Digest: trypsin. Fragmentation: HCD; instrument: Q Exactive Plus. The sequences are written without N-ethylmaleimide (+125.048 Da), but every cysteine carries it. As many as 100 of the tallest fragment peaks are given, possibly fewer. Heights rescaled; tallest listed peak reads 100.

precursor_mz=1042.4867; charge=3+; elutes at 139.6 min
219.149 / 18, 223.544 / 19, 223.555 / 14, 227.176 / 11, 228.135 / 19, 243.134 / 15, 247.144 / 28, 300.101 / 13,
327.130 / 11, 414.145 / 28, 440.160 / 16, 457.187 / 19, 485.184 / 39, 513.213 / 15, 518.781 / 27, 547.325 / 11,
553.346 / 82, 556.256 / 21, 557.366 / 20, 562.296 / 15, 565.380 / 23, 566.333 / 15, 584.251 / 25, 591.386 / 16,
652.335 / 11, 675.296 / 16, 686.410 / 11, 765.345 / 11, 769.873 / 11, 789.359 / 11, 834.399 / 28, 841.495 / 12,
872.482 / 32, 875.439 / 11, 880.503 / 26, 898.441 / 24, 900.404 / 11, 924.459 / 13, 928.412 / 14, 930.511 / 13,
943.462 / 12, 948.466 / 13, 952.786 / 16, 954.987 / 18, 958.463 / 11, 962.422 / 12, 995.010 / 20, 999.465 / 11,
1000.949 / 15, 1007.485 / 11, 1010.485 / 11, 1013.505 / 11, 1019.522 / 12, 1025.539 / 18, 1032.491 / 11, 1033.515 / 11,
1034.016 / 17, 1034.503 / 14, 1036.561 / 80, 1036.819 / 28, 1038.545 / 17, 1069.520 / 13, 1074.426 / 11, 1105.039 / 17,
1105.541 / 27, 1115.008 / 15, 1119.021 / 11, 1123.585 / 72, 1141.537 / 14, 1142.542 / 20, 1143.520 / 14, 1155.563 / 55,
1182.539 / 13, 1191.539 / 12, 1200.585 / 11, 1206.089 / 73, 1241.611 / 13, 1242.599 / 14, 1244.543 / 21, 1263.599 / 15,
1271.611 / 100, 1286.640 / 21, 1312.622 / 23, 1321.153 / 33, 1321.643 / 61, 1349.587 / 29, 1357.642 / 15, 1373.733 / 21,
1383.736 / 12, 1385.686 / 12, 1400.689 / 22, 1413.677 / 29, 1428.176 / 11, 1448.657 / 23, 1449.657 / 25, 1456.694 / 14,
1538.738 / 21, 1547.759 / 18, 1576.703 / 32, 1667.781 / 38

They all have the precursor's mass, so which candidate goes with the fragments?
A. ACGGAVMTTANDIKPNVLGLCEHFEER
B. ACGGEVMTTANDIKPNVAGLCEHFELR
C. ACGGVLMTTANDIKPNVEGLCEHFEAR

Answer: A (ACGGAVMTTANDIKPNVLGLCEHFEER). b and y ions with a match: 19 for A, 5 for B and 4 for C.

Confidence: almost certain
Annotation:
internal GAV 228.135
b_2 300.101
b_4 414.145
a_5 457.187
b_5 485.184
a_6 556.256
b_6 584.251
y_13++ 834.399
y_14++ 898.441
y_15++ 954.987
precursor-NH3+++ 1036.819
y_17++ 1069.520
y_7 1074.426
y_18++ 1105.039
y_18++ 13C 1105.541
y_19++ 1155.563
y_20++ 1206.089
y_9 1244.543
y_21++ 1271.611
y_22-NH3++ 1312.622
y_22++ 1321.153
y_10 1357.642
y_25++ 1413.677
y_11 1456.694
y_13 1667.781